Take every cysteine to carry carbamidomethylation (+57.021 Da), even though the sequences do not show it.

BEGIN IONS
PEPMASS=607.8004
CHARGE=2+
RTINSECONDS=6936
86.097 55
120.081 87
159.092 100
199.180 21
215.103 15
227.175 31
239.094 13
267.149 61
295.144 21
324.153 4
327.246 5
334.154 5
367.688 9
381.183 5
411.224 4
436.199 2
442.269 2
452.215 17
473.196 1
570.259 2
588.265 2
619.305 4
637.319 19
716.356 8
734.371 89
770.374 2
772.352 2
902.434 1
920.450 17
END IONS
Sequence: FFWPPETYK
Posterior probability: 99%
Mods: none
Elemental formula: C63H79N11O14
Precursor mass error: +4.5 ppm
Explained intensity: 74%
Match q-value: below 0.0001
Protein match: T20D4.11-like domain-containing protein (CELE_T13F3.6, O18089)
Residues: 44-52
Organism: Caenorhabditis elegans
Interpreted peaks:
imm(F): 120.081
imm(W): 159.092
a(2): 267.149
b(2): 295.144
int. PPE: 324.153
int. FW: 334.154
y(6)++: 367.688
y(3): 411.224
y(7)-NH3++: 452.215
int. PPETY: 588.265
y(5)-H2O: 619.305
y(5): 637.319
y(6)-H2O: 716.356
y(6): 734.371
y(7)-H2O: 902.434
y(7): 920.450

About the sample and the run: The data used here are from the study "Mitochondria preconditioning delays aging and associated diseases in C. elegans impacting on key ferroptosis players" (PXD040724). This one is from Caenorhabditis elegans. About 4000 worms per sample lysed with a TissueLyser II, in-solution tryptic digestion, micro-SPE clean-up, LC-MS/MS on a Q Exactive. Recorded for this sample: material: whole worms; extract: tryptic digest of worm lysate. The digesting enzyme was trypsin. Acquired on Q Exactive.